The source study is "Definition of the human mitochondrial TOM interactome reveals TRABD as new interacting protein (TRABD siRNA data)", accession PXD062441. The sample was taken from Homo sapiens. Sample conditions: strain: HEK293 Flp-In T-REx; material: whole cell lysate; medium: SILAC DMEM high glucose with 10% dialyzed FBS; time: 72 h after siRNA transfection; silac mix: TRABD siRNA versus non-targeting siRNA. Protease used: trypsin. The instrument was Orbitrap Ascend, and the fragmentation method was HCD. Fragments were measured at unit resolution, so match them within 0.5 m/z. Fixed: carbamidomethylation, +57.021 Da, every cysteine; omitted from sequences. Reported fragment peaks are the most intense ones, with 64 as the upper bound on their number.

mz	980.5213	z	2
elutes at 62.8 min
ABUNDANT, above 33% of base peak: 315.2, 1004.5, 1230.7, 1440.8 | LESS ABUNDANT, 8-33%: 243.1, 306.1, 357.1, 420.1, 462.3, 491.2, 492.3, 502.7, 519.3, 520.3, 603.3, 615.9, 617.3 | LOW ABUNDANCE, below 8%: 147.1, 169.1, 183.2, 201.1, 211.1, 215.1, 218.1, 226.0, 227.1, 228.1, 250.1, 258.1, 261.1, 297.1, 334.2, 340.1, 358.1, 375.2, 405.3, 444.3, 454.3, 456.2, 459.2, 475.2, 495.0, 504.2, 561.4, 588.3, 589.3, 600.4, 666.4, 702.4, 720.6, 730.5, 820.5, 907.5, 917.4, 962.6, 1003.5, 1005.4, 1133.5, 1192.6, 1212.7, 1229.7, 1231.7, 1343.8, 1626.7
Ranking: {"LENYPIPEPGPNEVLLR[+10.0083]": "confident, 99%"}
Modified residues: a heavy SILAC label on R17 | Molecular formula: C83[13C]6H140N18[15N]4O27 | Error: -3.1 ppm | Explained intensity: 52% | Cleavages seen: 8 of 16 | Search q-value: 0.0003 | Protein match: Sorbitol dehydrogenase (SORD, Q00796) | Protein positions: 22-38 | Precursor neutral mass: 1959.028 Da | Order not shown by the fragments: L1-E2, G10-R17
Peak identities: 215.1 a(2), 243.1 b(2), 340.1 b(3)-NH3, 357.1 b(3), 358.1 b(3) M+1, 454.3 y(8)²⁺, 502.7 y(9)²⁺, 520.3 b(4), 600.4 b(5)-NH3, 615.9 y(11)²⁺, 617.3 b(5), 702.4 a(6), 730.5 b(6), 907.5 y(8), 1004.5 y(9), 1005.4 y(9) M+1, 1133.5 y(10), 1212.7 y(11)-H2O, 1230.7 y(11), 1231.7 y(11) M+1, 1343.8 y(12), 1440.8 y(13)